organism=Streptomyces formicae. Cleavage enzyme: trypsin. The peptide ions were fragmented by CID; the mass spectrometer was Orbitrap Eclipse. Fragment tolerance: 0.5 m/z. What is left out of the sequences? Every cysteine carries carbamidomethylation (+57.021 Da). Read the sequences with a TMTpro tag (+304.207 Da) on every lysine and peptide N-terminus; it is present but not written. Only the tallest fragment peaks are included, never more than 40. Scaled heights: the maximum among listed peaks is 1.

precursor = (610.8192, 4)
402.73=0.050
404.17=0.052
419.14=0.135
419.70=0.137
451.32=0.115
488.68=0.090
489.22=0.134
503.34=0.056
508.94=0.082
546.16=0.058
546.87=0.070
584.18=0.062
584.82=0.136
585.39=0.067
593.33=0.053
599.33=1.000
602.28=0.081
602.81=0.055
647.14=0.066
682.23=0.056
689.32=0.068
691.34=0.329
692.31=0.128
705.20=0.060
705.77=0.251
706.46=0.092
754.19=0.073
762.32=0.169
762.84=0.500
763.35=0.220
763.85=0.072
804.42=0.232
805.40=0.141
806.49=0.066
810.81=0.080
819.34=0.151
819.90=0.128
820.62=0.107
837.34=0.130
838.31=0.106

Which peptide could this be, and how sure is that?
{"AAEDLLNGFEHHIADVAGTR": 0.99}

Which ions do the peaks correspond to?
y_4 = 404.17 | y_5 = 503.34 | b_13^3+ = 584.82 | y_7 = 689.32 | b_4 = 691.34 | b_4 M+1 = 692.31 | y_13^2+ = 705.77 | y_14^2+ = 762.84 | b_5 = 804.42 | b_5 M+1 = 805.40 | b_12^2+ = 819.90